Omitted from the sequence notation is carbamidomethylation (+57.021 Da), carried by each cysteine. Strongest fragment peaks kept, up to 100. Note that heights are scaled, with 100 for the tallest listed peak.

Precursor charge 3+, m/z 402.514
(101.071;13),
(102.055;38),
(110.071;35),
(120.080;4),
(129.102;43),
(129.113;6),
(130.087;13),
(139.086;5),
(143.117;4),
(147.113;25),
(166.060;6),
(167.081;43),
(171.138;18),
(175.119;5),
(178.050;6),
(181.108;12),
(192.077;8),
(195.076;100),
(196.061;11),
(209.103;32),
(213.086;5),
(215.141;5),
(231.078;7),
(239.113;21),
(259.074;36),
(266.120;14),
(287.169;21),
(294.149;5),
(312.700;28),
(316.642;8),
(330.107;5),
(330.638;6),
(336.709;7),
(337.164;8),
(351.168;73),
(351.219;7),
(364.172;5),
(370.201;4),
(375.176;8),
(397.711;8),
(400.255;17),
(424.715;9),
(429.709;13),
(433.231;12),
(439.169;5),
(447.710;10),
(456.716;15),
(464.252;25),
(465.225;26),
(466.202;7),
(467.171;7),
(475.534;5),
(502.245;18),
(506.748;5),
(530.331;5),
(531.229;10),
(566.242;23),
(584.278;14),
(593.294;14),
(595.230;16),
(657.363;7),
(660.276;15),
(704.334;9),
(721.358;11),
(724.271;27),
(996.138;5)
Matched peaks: {"147.11": "y1", "294.15": "y2", "351.17": "y3", "464.25": "y4", "593.29": "y5", "721.36": "y6", "429.71": "y7++", "465.23": "y8++", "129.10": "y1-H2O", "130.09": "y1-NH3", "287.17": "y3-CH4SO", "400.26": "y4-CH4SO", "397.71": "y7-CH4SO++", "433.23": "y8-CH4SO++", "456.72": "y8-NH3++", "213.09": "b2-CH4SO", "259.07": "b2-H2O", "330.11": "b3-H2O", "467.17": "b4-H2O", "595.23": "b5-H2O", "724.27": "b6-H2O", "102.06": "a1", "337.16": "int. AHQ", "466.20": "int. AHQE", "101.07": "Imm-Q", "110.07": "Imm-H"}
First choice: EM[Oxidation]AHQELGM[Oxidation]K 99%
Modified residues: oxidation on M2 and oxidation on M9 | Formula: C48H80N14O18S2 | Intensity explained: 50% | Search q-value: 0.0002 | Residues whose order the peaks leave open: E1-M2

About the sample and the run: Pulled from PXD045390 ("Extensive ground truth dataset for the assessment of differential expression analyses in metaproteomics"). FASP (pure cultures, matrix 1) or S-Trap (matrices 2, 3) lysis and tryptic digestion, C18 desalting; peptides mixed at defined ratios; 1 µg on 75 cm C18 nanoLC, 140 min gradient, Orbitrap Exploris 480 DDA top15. The proteins had been digested by trypsin. The spectra come from Orbitrap Exploris 480, and fragmentation was by HCD.